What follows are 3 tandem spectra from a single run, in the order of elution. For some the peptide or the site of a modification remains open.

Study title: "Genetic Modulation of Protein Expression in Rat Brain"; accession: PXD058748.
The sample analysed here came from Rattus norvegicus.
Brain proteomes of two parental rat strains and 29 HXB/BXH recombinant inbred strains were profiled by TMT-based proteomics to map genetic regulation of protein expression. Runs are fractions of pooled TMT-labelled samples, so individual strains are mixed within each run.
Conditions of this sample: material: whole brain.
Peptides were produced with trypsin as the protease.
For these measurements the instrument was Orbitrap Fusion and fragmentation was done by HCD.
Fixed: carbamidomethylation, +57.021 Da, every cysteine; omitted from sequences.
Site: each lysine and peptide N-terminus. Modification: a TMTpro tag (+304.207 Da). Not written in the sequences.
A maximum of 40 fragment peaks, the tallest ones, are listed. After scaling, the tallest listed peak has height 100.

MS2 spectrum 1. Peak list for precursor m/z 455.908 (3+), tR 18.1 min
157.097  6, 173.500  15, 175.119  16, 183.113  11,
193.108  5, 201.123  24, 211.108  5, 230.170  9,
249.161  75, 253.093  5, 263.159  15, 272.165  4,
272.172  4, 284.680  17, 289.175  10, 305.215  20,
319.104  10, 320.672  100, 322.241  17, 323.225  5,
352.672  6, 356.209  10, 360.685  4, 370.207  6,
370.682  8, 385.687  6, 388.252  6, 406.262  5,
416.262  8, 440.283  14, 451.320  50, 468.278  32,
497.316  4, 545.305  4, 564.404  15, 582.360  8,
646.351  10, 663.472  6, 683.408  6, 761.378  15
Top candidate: YHDTELQR
Certainty: 95%
Chemical formula: C53[13C]7H93N15[15N]2O19 | Matched intensity: 21% | Measured neutral mass: 1364.702 Da | Order not fixed by the main ion series: L6-Q7
Peak identities:
* 175.119 = y1 +R
* 416.262 = y3 +LQ
* 545.305 = y4 +E
* 646.351 = y5 +T
* 761.378 = y6 +D
* 468.278 = b1 +Y
* 360.685 = b3^2 +HD
* 440.283 = a1
* 305.215 = cleaved tag

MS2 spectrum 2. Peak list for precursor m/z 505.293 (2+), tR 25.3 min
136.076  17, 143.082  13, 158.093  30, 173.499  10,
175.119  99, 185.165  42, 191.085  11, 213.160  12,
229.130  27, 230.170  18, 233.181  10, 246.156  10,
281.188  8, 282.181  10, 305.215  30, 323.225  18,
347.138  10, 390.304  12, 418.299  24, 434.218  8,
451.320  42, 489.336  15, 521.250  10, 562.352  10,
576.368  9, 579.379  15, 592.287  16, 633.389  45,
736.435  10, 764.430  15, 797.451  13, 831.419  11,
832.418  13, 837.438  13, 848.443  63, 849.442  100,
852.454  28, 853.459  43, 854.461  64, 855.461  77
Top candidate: ALSGMAR
Certainty: 60%
Also possible: LASGMAR - 20%
Measured neutral mass: 1008.571 Da
Peak identities, taking the likeliest candidate:
* 175.119 = y1 +R
* 246.156 = y2 +A
* 434.218 = y4 +GM
* 521.250 = y5 +S
* 489.336 = b2 +AL
* 576.368 = b3 +S
* 633.389 = b4 +G
* 764.430 = b5 +M
* 158.093 = y1-NH3
* 229.130 = y2-NH3
* 736.435 = a5
* 347.138 = internal SGMA
* 305.215 = cleaved tag

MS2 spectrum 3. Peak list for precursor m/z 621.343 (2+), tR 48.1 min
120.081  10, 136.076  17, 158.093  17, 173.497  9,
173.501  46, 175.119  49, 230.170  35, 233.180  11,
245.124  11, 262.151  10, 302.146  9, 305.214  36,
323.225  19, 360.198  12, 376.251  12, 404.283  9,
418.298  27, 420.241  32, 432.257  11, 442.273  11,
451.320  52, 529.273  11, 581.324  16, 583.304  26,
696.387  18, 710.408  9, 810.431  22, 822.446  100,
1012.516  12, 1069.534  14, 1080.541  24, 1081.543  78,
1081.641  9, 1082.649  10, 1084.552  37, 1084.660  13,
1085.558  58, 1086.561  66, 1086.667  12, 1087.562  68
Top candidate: DYLNLGSR
Certainty: 95%
Chemical formula: C48[13C]7H89N13[15N]2O17 | Matched intensity: 35% | Measured neutral mass: 1240.671 Da | Order not fixed by the main ion series: L5-G6
Peak identities:
* 175.119 = y1 +R
* 262.151 = y2 +S
* 432.257 = y4 +LG
* 822.446 = y7 +YLN
* 420.241 = b1 +D
* 583.304 = b2 +Y
* 696.387 = b3 +L
* 810.431 = b4 +N
* 158.093 = y1-NH3
* 245.124 = y2-NH3
* 302.146 = y3-NH3
* 529.273 = y5-NH3
* 136.076 = Imm-Y
* 305.214 = cleaved tag